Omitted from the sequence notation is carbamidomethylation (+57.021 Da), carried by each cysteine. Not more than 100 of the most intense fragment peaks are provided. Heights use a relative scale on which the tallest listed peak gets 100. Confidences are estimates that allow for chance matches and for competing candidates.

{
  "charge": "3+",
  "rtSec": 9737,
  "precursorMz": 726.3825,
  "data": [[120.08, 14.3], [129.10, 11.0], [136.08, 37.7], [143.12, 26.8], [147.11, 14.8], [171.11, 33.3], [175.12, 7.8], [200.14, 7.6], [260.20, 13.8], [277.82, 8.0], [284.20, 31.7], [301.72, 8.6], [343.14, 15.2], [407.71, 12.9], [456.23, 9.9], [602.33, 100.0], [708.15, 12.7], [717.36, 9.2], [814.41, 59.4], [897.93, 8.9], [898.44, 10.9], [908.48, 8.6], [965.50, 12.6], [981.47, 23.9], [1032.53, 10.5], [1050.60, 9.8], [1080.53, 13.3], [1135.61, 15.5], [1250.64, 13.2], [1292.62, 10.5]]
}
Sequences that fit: {"IGLVNFLEGIGIDPDPNMIK, carrying a sodium ion in place of a proton (+21.982 Da) at an undetermined site": "probable"}
Interpreted peaks: 120.08 (imm F) | 129.10 (y1-H2O) | 143.12 (a2) | 147.11 (y1) | 171.11 (b2) | 260.20 (y2) | 284.20 (b3) | 343.14 (int(PNM)) | 407.71 (y7^2+) | 456.23 (int(PNMI)) | 602.33 (y5) | 717.36 (y6) | 814.41 (y7) | 897.93 (y16^2+) | 908.48 (b8) | 965.50 (b9) | 1032.53 (y19^2+) | 1135.61 (b11)

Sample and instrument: Recorded for this sample: organism: microbial mat metagenome (Epsilon- and Gammaproteobacteria); material: filamentous microbial biofilm; setting: shallow-water marine gas vent, about 3 m depth; extract: total protein, Laemmli buffer and urea, in-gel trypsin digest; method: label-free nanoLC-MS/MS, C18, Q Exactive HF, data-dependent acquisition. Digestion: trypsin.